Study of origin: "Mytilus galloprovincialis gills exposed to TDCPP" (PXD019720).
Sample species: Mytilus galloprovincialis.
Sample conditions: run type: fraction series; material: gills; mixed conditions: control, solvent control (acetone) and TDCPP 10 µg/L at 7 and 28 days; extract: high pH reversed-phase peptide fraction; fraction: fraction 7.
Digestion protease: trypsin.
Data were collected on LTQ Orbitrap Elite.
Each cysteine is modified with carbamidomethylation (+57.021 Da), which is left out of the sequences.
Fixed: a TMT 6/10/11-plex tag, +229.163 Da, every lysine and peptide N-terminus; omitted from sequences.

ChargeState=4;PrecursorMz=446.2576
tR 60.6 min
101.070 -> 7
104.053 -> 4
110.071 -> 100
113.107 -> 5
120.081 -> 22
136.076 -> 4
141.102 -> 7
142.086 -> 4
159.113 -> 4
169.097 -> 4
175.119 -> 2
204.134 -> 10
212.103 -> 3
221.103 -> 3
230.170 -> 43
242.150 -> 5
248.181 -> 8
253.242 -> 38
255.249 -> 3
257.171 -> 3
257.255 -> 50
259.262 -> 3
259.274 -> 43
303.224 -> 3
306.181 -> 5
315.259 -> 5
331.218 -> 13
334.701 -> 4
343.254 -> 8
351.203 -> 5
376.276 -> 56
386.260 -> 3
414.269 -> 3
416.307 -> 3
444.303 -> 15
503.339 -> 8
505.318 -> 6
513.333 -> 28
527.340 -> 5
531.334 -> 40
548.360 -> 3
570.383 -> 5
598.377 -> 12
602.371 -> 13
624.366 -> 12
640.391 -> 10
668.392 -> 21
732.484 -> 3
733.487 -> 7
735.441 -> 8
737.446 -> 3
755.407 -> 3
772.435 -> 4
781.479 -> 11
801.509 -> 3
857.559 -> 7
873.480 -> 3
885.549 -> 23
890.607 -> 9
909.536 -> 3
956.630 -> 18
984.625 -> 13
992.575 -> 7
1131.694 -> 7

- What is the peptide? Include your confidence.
  TLSHLQTMQHK 99%

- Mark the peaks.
  y1 (376.276); y2 (513.333); y2(2+) (257.171); y4 (772.435); y5 (873.480); b1 (331.218); b2 (444.303); b3 (531.334); b4 (668.392); b4(2+) (334.701); b5 (781.479); b6 (909.536); y3-NH3 (624.366); y4-NH3 (755.407); b7-H2O (992.575); a1 (303.224); a2 (416.307); a3 (503.339); internal-LQ (242.150); Q immonium (101.070); M immonium (104.053); H immonium (110.071); tag ion (230.170)

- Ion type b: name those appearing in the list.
  b1, b2, b3, b4, b5 and b6.